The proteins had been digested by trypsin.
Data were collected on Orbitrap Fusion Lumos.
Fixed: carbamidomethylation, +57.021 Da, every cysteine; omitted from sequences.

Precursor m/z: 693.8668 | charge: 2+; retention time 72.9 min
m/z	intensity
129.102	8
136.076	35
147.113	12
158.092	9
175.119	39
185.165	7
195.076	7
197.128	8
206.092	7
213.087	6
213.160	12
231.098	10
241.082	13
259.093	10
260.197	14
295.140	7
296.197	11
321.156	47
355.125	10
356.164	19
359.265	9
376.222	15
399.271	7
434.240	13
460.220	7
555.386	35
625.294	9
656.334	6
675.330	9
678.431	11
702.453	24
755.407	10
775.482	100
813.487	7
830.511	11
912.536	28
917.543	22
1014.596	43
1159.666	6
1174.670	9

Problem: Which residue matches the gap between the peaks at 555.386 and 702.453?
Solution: For a gap of 147.067, the match is phenylalanine (F), with residue mass 147.068.

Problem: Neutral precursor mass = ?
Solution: Computed: 1385.719 Da. Method: (m/z − 1.00728) × 2.

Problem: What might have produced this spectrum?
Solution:
* EENPSQFPVVIK (prob. 99%)

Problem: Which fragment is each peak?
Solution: [(129.102, "y1-H2O+"), (147.113, "y1+"), (231.098, "a2+"), (241.082, "b2-H2O+"), (259.093, "b2+"), (260.197, "y2+"), (296.197, "PVV internal"), (355.125, "b3-H2O+"), (359.265, "y3+"), (460.220, "PSQF internal"), (555.386, "y5+"), (702.453, "y6+"), (813.487, "y7-NH3+"), (830.511, "y7+"), (917.543, "y8+"), (1014.596, "y9+")]

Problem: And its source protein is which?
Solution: Insulin-degrading enzyme (g.37646, A0A1B6FWC7, Cuerna arida), residues 526 to 537.

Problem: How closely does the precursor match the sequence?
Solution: 0.0 ppm, based on a calculated m/z of 693.8668.

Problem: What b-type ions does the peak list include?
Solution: b2.

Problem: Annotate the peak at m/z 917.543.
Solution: What appears at m/z 917.543 is y8+, namely the last 8 residues (SQFPVVIK), charge 1+.